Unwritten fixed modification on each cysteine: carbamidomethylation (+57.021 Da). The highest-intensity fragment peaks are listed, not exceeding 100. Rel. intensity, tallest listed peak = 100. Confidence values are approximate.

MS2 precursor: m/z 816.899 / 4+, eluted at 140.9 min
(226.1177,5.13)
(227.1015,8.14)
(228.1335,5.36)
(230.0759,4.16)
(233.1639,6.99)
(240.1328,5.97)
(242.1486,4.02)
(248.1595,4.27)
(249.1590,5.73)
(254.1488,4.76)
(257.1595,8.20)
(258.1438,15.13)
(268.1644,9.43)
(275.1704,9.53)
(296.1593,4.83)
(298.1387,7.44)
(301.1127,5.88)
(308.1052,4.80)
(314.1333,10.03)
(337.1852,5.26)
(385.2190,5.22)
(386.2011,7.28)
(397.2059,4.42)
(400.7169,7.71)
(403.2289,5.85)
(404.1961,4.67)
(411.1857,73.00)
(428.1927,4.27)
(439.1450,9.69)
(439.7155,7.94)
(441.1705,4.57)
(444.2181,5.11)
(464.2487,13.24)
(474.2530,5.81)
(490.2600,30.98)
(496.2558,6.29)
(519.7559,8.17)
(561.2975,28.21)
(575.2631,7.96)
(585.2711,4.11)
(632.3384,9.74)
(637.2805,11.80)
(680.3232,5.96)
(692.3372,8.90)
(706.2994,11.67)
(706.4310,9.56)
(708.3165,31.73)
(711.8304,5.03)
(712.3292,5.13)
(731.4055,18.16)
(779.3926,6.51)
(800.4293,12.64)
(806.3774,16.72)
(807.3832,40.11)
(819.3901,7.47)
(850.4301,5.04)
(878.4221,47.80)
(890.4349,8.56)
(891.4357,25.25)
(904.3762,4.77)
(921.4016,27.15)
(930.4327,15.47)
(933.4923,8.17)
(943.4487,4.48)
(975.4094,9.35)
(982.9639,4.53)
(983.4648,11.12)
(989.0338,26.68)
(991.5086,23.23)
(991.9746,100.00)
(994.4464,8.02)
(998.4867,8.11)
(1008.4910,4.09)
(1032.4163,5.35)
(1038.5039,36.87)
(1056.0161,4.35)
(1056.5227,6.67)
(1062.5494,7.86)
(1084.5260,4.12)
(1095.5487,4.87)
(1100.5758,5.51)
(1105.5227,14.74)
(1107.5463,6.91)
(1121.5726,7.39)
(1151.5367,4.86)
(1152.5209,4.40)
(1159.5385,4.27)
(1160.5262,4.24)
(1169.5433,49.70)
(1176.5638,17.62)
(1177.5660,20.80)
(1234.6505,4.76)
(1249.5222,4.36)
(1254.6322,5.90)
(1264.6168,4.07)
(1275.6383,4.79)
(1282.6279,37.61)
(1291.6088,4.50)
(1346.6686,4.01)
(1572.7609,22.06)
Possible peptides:
#1 KYTAPAVCFMIPPTDPEAVAIADNMASQQK	firm
Modifications: only the fixed ones
Explained intensity: 65%
Bonds covered: 20 of 29
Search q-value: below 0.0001
Protein match: Periplakin (PPL, A0A671V0I1)
Protein's organism: Sparus aurata
Neutral mass: 3263.567 Da
Order taken from the database: K1-A4, P13-D15, P16-E17, I21-A22, M25-A26, Q29-K30
Peaks accounted for:
  991.9746 y19 2+
  411.1857 int. PPTD
  1169.5433 b10
  1282.6279 b11
  1038.5039 b9
  490.2600 y4
  561.2975 b5
  921.4016 y8
  891.4357 b8
  1572.7609 y15
  1177.5660 y11 isotope
  731.4055 b7
  1176.5638 y11
  806.3774 y7
  258.1438 y2-NH3
  1105.5227 y10
  464.2487 b4
  637.2805 int. PPTDPE
  706.2994 int. PAVCFM
  983.4648 y19-NH3 2+
  314.1333 int. PTD
  632.3384 b6
  439.1450 int. CFM
  275.1704 y2
  268.1644 int. PAV
  975.4094 y9-NH3
  692.3372 y6
  257.1595 y2-H2O
  519.7559 b9 2+
  227.1015 int. PE
  575.2631 int. PAVCF
  298.1387 int. PEA
  386.2011 y3-NH3
  240.1328 int. APA
  1254.6322 a11
  301.1127 int. ADN
  403.2289 y3
  385.2190 y3-H2O
  1151.5367 b10-H2O
  296.1593 int. PPT
  308.1052 int. CF
  1275.6383 y12
  904.3762 y8-NH3
  982.9639 y19-H2O 2+
  943.4487 y18 2+
  397.2059 int. PEAV
  1152.5209 b10-NH3
  1159.5385 y11-NH3
  428.1927 int. PAVC
  230.0759 int. DN
  585.2711 b10 2+
  1264.6168 b11-H2O
  242.1486 int. AVA
  1346.6686 y13

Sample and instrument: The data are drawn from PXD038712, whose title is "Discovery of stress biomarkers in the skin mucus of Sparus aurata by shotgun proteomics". The sample was taken from Sparus aurata. Sample details: material: skin mucus; treatment: hypoxia. Cleaved with trypsin. Note that the instrument was Q Exactive.